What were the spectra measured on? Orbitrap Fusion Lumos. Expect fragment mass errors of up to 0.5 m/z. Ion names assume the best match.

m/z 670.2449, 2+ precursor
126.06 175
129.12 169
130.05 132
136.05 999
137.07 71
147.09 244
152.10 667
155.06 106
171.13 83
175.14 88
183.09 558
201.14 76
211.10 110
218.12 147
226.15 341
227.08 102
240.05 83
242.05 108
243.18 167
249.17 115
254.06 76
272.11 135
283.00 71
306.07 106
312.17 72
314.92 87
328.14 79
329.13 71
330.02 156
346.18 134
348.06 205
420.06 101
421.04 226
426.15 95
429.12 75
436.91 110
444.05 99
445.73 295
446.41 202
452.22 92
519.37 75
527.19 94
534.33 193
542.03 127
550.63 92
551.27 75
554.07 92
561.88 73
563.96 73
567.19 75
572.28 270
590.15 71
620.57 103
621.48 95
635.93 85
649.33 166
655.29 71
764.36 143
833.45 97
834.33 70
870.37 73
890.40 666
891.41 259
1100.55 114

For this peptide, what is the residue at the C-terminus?
K, that is, lysine.

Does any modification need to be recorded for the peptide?
The answer is yes: phosphorylation on S2 and phosphorylation on S5.

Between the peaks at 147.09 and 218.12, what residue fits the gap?
The match is alanine (A): gap 71.03, residue mass 71.04.

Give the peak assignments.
{"147.09": "y(1) +K", "218.12": "y(2) +A", "346.18": "y(3) +Q", "534.33": "y(5) +ST", "649.33": "y(6) +D", "764.36": "y(7) +D", "551.27": "y(10)²⁺ +LGS(ph)", "129.12": "y(1)-H2O", "201.14": "y(2)-NH3", "328.14": "y(3)-H2O", "429.12": "y(4)-H2O", "833.45": "y(8)-H3PO4", "890.40": "y(9)-H3PO4", "445.73": "y(9)-H3PO4²⁺", "254.06": "b(3)-H3PO4", "211.10": "a(2)", "891.41": "y(9)-H3PO4 isotope"}

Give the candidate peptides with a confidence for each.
{"AS(ph)LGS(ph)DDSTQAK": "99%"}

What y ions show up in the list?
y1, y2, y3, y5, y6, y7 and y10.